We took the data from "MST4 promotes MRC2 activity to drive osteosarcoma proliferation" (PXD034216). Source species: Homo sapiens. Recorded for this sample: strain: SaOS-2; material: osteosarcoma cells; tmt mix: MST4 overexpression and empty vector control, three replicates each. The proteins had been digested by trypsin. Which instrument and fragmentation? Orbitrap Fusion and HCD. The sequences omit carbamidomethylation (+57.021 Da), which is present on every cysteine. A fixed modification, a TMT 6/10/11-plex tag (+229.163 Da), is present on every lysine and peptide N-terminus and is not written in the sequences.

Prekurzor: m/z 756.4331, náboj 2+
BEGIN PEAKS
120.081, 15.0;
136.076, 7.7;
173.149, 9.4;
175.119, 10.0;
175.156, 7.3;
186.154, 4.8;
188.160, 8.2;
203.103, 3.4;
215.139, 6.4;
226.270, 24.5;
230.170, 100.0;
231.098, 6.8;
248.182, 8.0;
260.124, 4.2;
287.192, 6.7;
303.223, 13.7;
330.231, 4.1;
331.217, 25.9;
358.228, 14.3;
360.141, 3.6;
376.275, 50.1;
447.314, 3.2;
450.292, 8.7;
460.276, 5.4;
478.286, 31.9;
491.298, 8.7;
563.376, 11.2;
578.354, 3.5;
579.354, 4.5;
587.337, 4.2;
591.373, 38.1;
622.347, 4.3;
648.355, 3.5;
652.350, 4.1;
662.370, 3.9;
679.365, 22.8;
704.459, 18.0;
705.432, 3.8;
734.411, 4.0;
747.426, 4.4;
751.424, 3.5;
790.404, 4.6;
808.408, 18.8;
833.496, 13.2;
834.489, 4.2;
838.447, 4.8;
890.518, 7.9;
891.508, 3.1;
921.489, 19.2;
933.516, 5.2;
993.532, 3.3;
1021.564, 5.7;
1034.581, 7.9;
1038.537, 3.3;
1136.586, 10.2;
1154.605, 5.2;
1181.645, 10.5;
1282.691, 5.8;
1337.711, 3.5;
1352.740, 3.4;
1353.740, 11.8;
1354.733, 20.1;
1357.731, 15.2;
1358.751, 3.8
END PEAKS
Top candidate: TFLIEGMDK (almost certain)
PTMs: only the fixed ones
Error: +3.0 ppm
Bond coverage: 8 of 8
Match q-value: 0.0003
From protein: UDP-glucose:glycoprotein glucosyltransferase 2 (UGGT2, Q9NYU1)
Protein's organism: Homo sapiens
Observed mass: 1510.852 Da
Assignments:
mz,ion
230.170,cleaved tag
376.275,y1
591.373,b3
478.286,b2
331.217,b1
679.365,y4
921.489,y6
808.408,y5
704.459,b4
120.081,imm(F)
303.223,a1
833.496,b5
563.376,a3
1181.645,y8
1136.586,b8
491.298,y2
450.292,a2
1034.581,y7
890.518,b6
1021.564,b7
460.276,b2-H2O
790.404,y5-H2O
747.426,parent-H2O++
622.347,y3